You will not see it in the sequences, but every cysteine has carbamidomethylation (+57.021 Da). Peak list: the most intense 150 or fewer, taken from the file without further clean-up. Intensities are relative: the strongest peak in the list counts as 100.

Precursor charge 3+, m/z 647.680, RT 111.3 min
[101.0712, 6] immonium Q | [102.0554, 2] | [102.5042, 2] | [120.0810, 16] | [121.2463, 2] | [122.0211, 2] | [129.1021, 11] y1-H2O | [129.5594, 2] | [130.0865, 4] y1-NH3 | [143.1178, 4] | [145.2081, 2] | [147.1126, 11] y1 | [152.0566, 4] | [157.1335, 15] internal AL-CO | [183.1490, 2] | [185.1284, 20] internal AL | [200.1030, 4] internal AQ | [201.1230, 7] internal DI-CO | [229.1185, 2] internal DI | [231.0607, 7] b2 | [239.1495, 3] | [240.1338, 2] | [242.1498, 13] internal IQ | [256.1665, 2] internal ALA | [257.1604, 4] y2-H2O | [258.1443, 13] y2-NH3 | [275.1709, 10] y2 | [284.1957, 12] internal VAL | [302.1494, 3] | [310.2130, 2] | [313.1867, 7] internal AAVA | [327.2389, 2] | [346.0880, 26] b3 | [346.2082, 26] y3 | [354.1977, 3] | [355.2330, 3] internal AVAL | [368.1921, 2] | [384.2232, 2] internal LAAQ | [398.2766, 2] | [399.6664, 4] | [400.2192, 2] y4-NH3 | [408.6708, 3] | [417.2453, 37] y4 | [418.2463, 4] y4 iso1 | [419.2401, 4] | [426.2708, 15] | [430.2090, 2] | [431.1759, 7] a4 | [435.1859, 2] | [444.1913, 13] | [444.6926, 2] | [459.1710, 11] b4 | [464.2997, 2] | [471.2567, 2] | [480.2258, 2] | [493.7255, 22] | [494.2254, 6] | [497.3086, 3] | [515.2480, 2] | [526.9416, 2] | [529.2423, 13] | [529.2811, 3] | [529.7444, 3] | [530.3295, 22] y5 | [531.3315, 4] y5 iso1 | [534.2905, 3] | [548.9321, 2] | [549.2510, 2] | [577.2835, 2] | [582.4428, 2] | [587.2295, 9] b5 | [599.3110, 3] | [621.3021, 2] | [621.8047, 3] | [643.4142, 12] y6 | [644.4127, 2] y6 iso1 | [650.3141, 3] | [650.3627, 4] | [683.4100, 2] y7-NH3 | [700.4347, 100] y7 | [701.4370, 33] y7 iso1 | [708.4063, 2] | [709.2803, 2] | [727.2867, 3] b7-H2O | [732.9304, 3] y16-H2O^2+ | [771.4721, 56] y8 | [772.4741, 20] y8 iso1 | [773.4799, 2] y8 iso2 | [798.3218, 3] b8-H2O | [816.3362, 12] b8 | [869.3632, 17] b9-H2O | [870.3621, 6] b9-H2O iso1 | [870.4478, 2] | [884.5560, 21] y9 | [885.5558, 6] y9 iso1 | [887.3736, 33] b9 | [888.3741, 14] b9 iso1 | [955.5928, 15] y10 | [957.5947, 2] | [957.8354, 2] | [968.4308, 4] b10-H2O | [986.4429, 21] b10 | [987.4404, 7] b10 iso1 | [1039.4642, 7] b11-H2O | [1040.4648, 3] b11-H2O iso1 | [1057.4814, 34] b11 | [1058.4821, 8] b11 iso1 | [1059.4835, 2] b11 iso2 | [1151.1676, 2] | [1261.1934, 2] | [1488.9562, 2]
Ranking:
* N(deam)DDIQGTAAVALAGLLAAQK [0.99]
Modified residues: deamidation on N1; Elemental formula: C83H141N23O30; Bond coverage: 16 of 19; Precursor neutral mass: 1940.018 Da

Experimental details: The material is from Homo sapiens. Sample conditions: method: Q Exactive. MS2 fragmentation method: HCD.